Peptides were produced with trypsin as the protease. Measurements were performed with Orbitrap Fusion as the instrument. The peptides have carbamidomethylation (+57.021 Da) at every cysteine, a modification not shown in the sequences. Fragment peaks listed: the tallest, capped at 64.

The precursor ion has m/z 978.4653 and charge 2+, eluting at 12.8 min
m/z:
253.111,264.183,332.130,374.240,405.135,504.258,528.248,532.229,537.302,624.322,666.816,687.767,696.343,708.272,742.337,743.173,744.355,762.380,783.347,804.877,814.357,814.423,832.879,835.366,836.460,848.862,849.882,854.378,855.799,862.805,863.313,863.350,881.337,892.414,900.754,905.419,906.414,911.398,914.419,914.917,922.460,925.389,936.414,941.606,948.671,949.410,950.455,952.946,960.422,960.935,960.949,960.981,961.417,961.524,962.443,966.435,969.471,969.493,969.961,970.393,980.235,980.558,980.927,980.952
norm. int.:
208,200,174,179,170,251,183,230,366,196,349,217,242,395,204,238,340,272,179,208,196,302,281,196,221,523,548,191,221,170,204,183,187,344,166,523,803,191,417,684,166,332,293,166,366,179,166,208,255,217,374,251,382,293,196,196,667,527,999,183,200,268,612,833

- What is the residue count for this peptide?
  A total of 16 residues.

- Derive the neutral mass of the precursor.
  With 1.00728 as the proton mass, (m/z − 1.00728) × 2 = 1954.916 Da.

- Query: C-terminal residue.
  Lysine, K.

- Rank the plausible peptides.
  KYGETYSHQTHSYNIK
Certainty: high

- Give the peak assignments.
  374.240  y3
537.302  y4
742.337  b6
744.355  y6-NH3
783.347  b13-NH3²⁺
832.879  y14²⁺
848.862  b14²⁺
905.419  b15²⁺
914.419  y15²⁺
914.917  y15²⁺ M+1
949.410  b8-NH3
966.435  b8
969.471  p-H2O²⁺
969.961  p-NH3²⁺

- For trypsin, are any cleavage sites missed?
  Yes: after K1 (1 in all).

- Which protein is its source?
  HTH-type transcriptional activator Btr (btr_2, A0AAC9CZL2, Flavobacterium anhuiense), residues 170 to 185; the same sequence is also encoded elsewhere (other genes: 2).

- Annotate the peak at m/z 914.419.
  m/z 914.419, ion y15²⁺, the last 15 residues (YGETYSHQTHSYNIK), charge 2+.

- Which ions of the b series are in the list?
  b6, b8, b14 and b15.